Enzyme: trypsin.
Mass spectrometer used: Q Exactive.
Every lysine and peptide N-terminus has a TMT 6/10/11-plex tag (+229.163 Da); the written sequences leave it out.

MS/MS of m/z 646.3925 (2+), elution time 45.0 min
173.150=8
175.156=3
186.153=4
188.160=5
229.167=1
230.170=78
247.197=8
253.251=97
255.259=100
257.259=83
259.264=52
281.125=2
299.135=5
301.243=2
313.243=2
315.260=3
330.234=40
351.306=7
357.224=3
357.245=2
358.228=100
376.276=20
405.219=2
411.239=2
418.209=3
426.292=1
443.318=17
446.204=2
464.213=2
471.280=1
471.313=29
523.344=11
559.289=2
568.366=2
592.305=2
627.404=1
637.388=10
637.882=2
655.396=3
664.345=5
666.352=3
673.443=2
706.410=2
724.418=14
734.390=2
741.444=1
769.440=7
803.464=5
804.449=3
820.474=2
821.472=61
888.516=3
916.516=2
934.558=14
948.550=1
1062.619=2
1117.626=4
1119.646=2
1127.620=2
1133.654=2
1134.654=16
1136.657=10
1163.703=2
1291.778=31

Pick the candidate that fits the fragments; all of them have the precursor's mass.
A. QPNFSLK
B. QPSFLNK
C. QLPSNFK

C fits best.

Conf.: 99%
Ions assigned:
230.17,intact tag
281.13,internal-PSN-H2O
299.14,internal-PSN
330.23,a1+
358.23,b1+
376.28,y1+
411.24,y5++
443.32,a2+
446.20,internal-PSNF
471.31,b2+
523.34,y2+
568.37,b3+
627.40,a4+
637.39,y3+
637.88,p-NH3++
655.40,b4+
706.41,y4-H2O+
724.42,y4+
741.44,a5+
769.44,b5+
803.46,y5-H2O+
804.45,y5-NH3+
821.47,y5+
888.52,a6+
916.52,b6+
934.56,y6+
1291.78,p+